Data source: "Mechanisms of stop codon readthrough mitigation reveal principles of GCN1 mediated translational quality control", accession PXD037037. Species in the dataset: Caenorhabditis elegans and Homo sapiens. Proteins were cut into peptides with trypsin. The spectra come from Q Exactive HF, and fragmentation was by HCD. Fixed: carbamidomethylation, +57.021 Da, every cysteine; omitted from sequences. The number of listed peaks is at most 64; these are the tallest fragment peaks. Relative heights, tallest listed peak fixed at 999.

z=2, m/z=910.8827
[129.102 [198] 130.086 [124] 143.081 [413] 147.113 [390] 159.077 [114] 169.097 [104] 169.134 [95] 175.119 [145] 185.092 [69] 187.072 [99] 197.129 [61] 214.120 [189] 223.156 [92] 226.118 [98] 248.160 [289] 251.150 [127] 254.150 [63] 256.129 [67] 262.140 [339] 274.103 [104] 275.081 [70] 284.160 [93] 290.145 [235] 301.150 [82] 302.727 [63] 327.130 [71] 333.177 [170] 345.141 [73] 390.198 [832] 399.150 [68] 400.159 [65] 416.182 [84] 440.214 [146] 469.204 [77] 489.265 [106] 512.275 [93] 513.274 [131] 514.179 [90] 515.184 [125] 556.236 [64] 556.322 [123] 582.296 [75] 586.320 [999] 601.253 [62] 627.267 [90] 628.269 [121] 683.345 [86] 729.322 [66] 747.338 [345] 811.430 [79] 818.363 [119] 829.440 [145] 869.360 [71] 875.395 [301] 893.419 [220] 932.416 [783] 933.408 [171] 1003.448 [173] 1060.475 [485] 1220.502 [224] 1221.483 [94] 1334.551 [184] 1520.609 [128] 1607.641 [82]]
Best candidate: not identified
Precursor neutral mass: 1819.751 Da